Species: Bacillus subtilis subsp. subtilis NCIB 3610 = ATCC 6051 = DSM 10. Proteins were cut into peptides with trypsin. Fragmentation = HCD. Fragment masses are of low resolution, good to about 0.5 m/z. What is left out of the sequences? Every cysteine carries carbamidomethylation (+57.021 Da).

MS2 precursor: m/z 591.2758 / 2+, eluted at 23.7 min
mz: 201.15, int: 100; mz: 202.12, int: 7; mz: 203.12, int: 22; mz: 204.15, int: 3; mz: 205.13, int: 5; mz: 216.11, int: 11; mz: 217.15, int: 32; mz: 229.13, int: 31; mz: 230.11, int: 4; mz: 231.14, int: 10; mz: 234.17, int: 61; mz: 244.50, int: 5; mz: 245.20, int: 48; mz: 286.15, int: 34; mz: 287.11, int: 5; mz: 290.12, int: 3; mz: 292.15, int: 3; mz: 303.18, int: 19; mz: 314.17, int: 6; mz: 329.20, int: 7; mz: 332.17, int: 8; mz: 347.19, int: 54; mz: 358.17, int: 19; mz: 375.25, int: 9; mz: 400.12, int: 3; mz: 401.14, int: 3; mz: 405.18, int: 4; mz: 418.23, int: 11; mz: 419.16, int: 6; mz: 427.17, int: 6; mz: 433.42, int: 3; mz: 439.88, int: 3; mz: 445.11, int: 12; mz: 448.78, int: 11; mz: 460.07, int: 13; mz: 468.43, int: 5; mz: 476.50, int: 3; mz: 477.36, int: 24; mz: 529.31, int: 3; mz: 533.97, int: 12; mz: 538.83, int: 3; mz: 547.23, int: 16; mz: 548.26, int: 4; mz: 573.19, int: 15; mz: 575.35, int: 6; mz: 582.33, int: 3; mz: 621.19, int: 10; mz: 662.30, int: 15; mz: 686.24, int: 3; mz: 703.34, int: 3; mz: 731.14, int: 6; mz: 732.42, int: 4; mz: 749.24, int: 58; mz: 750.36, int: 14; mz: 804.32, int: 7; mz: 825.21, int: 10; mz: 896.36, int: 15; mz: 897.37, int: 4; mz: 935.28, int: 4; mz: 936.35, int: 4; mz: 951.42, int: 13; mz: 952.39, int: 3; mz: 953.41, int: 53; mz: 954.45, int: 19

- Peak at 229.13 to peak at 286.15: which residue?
  Gap: 57.02 | Match: glycine (G) | Residue mass: 57.02

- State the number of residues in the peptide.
  Its length is 10 residues.

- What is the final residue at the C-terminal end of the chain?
  Lysine, symbol K.

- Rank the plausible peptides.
    DLGFSDEDRK, confident

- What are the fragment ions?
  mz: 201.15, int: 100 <a2>; mz: 202.12, int: 7 <unassigned>; mz: 203.12, int: 22 <unassigned>; mz: 204.15, int: 3 <unassigned>; mz: 205.13, int: 5 <unassigned>; mz: 216.11, int: 11 <unassigned>; mz: 217.15, int: 32 <unassigned>; mz: 229.13, int: 31 <b2>; mz: 230.11, int: 4 <unassigned>; mz: 231.14, int: 10 <unassigned>; mz: 234.17, int: 61 <unassigned>; mz: 244.50, int: 5 <unassigned>; mz: 245.20, int: 48 <unassigned>; mz: 286.15, int: 34 <b3>; mz: 287.11, int: 5 <unassigned>; mz: 290.12, int: 3 <unassigned>; mz: 292.15, int: 3 <unassigned>; mz: 303.18, int: 19 <y2>; mz: 314.17, int: 6 <unassigned>; mz: 329.20, int: 7 <unassigned>; mz: 332.17, int: 8 <unassigned>; mz: 347.19, int: 54 <unassigned>; mz: 358.17, int: 19 <unassigned>; mz: 375.25, int: 9 <y6²⁺>; mz: 400.12, int: 3 <y3-H2O>; mz: 401.14, int: 3 <y3-NH3>; mz: 405.18, int: 4 <a4>; mz: 418.23, int: 11 <y3>; mz: 419.16, int: 6 <unassigned>; mz: 427.17, int: 6 <unassigned>; mz: 433.42, int: 3 <unassigned>; mz: 439.88, int: 3 <unassigned>; mz: 445.11, int: 12 <unassigned>; mz: 448.78, int: 11 <y7²⁺>; mz: 460.07, int: 13 <unassigned>; mz: 468.43, int: 5 <unassigned>; mz: 476.50, int: 3 <unassigned>; mz: 477.36, int: 24 <y8²⁺>; mz: 529.31, int: 3 <y4-H2O>; mz: 533.97, int: 12 <y9²⁺>; mz: 538.83, int: 3 <unassigned>; mz: 547.23, int: 16 <y4>; mz: 548.26, int: 4 <y4+i>; mz: 573.19, int: 15 <unassigned>; mz: 575.35, int: 6 <unassigned>; mz: 582.33, int: 3 <parent-H2O²⁺>; mz: 621.19, int: 10 <unassigned>; mz: 662.30, int: 15 <y5>; mz: 686.24, int: 3 <unassigned>; mz: 703.34, int: 3 <unassigned>; mz: 731.14, int: 6 <unassigned>; mz: 732.42, int: 4 <unassigned>; mz: 749.24, int: 58 <y6>; mz: 750.36, int: 14 <y6+i>; mz: 804.32, int: 7 <unassigned>; mz: 825.21, int: 10 <unassigned>; mz: 896.36, int: 15 <y7>; mz: 897.37, int: 4 <y7+i>; mz: 935.28, int: 4 <unassigned>; mz: 936.35, int: 4 <unassigned>; mz: 951.42, int: 13 <unassigned>; mz: 952.39, int: 3 <unassigned>; mz: 953.41, int: 53 <y8>; mz: 954.45, int: 19 <y8+i>

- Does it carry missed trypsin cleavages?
  The enzyme failed to cut after R9, giving a count of 1.